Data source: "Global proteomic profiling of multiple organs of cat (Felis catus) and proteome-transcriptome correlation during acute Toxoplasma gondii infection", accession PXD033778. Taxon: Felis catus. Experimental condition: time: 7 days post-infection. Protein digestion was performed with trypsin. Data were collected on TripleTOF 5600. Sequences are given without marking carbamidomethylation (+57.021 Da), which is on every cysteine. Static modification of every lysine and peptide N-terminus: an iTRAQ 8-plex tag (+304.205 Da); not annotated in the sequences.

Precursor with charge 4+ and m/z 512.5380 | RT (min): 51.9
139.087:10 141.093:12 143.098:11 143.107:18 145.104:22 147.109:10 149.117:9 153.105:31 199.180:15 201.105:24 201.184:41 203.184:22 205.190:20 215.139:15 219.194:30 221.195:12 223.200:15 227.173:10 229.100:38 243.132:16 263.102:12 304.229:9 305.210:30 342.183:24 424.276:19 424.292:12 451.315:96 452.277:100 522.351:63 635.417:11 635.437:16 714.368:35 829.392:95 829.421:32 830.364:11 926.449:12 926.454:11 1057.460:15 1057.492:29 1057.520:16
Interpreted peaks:
- y_1 +K, 451.315
- y_2 +A, 522.351
- y_3 +L, 635.437
- b_1 +F, 452.277
- b_3 +FD, 714.368
- b_4 +D, 829.392
- b_5 +P, 926.454
- b_6 +M, 1057.492
- a_1, 424.276
- int. LL-28, 199.180
- int. PM-28, 201.105
- int. LE-28, 215.139
- int. LL, 227.173
- int. PM, 229.100
- int. LE, 243.132
- int. FD, 263.102
- int. PML, 342.183
- intact tag, 305.210
Putative IDs:
1) FFDDPMLLELAK - 99%
Theoretical neutral mass: 2046.1321 Da
Precursor error: -4.5 ppm
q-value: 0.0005
Protein match: 116 kDa U5 small nuclear ribonucleoprotein component (EFTUD2, A0ABI7WSW4)
Position in protein: 961-972